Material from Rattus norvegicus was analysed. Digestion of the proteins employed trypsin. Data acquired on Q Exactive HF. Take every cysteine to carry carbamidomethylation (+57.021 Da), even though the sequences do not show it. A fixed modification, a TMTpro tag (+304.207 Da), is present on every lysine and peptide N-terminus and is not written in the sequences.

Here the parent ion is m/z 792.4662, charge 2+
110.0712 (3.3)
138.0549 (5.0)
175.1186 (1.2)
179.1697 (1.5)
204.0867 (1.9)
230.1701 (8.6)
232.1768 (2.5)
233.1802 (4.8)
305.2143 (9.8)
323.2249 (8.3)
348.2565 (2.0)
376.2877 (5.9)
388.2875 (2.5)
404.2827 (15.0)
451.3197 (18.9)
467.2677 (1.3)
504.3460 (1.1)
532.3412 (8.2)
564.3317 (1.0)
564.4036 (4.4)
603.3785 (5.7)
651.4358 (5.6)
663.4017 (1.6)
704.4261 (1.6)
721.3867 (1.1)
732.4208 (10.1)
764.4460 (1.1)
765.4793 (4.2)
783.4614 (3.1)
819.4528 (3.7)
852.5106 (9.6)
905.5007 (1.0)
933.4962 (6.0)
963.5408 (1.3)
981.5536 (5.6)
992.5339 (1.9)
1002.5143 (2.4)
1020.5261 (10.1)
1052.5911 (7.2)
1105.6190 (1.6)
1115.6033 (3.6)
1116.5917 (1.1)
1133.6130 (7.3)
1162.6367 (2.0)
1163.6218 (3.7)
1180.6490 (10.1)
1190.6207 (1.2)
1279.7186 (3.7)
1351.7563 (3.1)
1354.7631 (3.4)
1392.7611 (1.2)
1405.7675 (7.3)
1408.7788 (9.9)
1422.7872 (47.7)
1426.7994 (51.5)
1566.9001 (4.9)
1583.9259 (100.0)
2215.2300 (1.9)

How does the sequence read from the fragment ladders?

For the precursor at m/z 792.4662 in charge state 2+, the neutral mass is 1582.918 Da.

The y ladder begins at 19.018 (water plus a proton) and is read from the C-terminus:
y1 451.3197: +432.3019 = K(+304.21)
y2 564.4036: +113.0839 = L/I
y3 651.4358: +87.0322 = S
y4 765.4793: +114.0435 = N
y5 852.5106: +87.0313 = S
y6 981.5536: +129.0430 = E
y7 1052.5911: +71.0375 = A
y8 1180.6490: +128.0579 = Q
Step from the final y ion to the whole peptide (MH+): 403.28 = V with the terminal +304.21

b series read N-terminus first; origin at a proton (1.007):
b1 404.2827: +403.2754 = V with the terminal +304.21
b2 532.3412: +128.0585 = Q
b3 603.3785: +71.0373 = A
b4 732.4208: +129.0423 = E
b5 819.4528: +87.0320 = S
b6 933.4962: +114.0434 = N
b7 1020.5261: +87.0299 = S
b8 1133.6130: +113.0869 = L/I
Going from the last b ion to the whole peptide (MH+ minus water): 432.30 = K(+304.21)

Calculated mass 1582.918 Da; matched peptide VQAESNSIK. The steps do not tell L from I, so the letters chosen there are not shown by the ladders.

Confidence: 99%
Marked peaks: 451.32 y1, 564.40 y2, 651.44 y3, 765.48 y4, 852.51 y5, 981.55 y6, 1052.59 y7, 1180.65 y8, 404.28 b1, 532.34 b2, 603.38 b3, 732.42 b4, 819.45 b5, 933.50 b6, 1020.53 b7, 1133.61 b8, 963.54 y6-H2O, 1162.64 y8-H2O, 1163.62 y8-NH3, 1002.51 b7-H2O, 1115.60 b8-H2O, 1116.59 b8-NH3, 376.29 a1, 504.35 a2, 704.43 a4, 905.50 a6, 992.53 a7, 1105.62 a8, 783.46 p-H2O^2, 1583.93 p, 305.21 whole tag